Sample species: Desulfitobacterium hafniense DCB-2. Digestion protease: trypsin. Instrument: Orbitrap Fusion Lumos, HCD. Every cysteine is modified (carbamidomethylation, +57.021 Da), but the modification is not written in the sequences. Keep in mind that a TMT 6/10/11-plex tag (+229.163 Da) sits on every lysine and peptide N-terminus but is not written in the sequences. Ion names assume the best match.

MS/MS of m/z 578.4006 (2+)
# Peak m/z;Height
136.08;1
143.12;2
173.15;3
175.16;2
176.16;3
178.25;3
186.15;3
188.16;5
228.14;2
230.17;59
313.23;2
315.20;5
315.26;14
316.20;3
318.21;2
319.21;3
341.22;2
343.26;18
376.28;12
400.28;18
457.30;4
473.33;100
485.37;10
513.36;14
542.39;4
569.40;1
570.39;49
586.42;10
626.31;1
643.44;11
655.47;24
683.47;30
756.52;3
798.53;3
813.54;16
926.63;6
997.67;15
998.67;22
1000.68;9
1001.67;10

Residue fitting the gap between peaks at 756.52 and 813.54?
Gap of 57.02 observed, consistent with residue mass 57.02 for glycine (G).

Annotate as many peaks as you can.
228.14 -> int. GLG, 230.17 -> tag ion, 315.26 -> a1, 341.22 -> int. GLGI, 343.26 -> b1, 376.28 -> y1, 400.28 -> b2, 473.33 -> y2, 485.37 -> a3, 513.36 -> b3, 542.39 -> a4, 569.40 -> parent-H2O(2+), 570.39 -> b4, 586.42 -> y3, 643.44 -> y4, 655.47 -> a5, 683.47 -> b5, 756.52 -> y5, 813.54 -> y6

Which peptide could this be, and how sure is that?
LGLGIPK (0.99)

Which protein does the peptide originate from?
FAD dependent oxidoreductase (Dhaf_4237, B8FUH4), residues 62 to 68.

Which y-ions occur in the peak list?
y1, y2, y3, y4, y5 and y6.